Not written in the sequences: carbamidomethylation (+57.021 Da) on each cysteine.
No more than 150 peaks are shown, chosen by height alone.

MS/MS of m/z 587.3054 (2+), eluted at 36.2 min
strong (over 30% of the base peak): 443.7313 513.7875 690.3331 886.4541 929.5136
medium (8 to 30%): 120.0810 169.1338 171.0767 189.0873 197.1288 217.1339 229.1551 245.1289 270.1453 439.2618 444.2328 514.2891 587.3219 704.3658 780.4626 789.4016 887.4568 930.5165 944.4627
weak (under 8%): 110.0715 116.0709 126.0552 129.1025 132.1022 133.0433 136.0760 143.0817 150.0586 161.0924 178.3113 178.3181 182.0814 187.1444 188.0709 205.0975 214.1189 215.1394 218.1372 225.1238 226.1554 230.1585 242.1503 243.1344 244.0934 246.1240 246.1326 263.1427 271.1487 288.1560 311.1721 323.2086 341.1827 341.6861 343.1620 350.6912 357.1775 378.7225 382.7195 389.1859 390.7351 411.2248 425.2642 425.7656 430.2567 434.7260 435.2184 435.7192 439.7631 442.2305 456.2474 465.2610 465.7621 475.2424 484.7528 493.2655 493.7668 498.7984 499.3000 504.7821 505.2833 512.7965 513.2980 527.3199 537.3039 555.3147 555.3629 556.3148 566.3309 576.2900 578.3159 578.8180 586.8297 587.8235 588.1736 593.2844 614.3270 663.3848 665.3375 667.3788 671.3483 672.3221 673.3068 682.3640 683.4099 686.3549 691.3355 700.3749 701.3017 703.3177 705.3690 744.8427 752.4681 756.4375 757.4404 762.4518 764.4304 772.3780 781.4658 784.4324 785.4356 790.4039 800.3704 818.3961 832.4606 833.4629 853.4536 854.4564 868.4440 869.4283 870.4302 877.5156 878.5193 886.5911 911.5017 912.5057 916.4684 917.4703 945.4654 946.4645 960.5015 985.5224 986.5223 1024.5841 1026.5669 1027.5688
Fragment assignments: y1+ at 205.0975; y3+ at 475.2424; y4+ at 576.2900; y5+ at 690.3331; y6+ at 789.4016; y7+ at 886.4541; y7++ at 443.7313; y8+ at 985.5224; y8++ at 493.2655; b2+ at 189.0873; b3+ at 288.1560; y5-H2O+ at 672.3221; y5-NH3+ at 673.3068; y6-NH3+ at 772.3780; y7-H2O+ at 868.4440; y7-NH3+ at 869.4283; y7-H2O++ at 434.7260; y7-NH3++ at 435.2184; y8-NH3++ at 484.7528; b2-H2O+ at 171.0767; b3-H2O+ at 270.1453; a2+ at 161.0924; int VP-CO at 169.1338; int VP at 197.1288; int VN at 214.1189; int PVN at 311.1721; int PVNTNR at 682.3640; b3-H2O+ iso1 at 271.1487; y7-NH3++ iso1 at 435.7192; y7++ iso1 at 444.2328; y8++ iso1 at 493.7668; y5+ iso1 at 691.3355; y6+ iso1 at 790.4039; y7-NH3+ iso1 at 870.4302; y7+ iso1 at 887.4568; y8+ iso1 at 986.5223
Proposed sequence: STVPVNTNRW
Confidence: 99%
Modifications: none | Theoretical neutral mass: 1172.5938 Da | Intensity explained: 45% | Bond coverage: 7 of 9 | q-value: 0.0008 | Protein: Agrin (AGRN, O00468) | Residues: 1966-1975 | Organism: Homo sapiens | Order taken from the database: S1-T2, N8-R9

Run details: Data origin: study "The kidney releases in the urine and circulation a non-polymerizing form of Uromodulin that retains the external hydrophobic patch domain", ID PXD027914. The sample under study is from Homo sapiens. Sample details: method: Orbitrap Fusion Lumos, chymotrypsin digest, EThcD. The digest was prepared with chymotrypsin. Tandem mass spectra were obtained by HCD.